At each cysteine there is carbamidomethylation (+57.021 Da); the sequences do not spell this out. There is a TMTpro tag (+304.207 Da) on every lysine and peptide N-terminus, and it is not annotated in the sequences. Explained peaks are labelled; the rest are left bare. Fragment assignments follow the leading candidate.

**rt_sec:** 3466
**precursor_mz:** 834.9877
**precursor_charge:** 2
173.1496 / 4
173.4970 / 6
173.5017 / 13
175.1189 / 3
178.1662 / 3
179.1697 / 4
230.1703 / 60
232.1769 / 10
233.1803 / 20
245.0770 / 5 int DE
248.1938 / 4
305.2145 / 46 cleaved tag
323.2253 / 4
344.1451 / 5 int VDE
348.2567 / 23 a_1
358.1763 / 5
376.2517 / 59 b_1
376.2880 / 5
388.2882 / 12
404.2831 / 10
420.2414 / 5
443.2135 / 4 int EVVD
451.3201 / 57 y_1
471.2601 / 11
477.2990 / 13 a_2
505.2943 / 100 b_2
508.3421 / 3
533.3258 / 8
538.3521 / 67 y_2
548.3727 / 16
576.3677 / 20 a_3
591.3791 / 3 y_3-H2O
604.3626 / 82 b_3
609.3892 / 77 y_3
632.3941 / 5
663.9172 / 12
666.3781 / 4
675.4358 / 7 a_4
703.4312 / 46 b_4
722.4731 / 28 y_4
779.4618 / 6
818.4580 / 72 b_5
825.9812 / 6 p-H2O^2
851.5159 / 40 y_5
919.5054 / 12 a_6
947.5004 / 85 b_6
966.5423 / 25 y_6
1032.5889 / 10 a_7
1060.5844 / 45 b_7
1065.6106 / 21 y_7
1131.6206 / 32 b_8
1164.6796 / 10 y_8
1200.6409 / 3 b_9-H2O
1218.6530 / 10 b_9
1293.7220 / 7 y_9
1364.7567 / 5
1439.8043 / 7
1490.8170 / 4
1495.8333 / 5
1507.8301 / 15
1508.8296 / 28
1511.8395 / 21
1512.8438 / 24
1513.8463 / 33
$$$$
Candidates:
#1 AEVVDEIASK (99%)
Formula: C61[13C]14H127N13[15N]4O24 | Monoisotopic mass: 1667.9591 Da | Backbone bonds with an ion: 9 of 9 | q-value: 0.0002 | From protein: Nuclear protein localization protein 4 homolog (Nploc4, Q9ES54) | Protein positions: 293-302

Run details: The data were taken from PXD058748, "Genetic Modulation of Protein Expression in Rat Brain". The sample was obtained from Rattus norvegicus. Experimental condition: material: whole brain. Digestion of the proteins employed trypsin. Acquisition details: instrument Orbitrap Fusion, fragmentation HCD.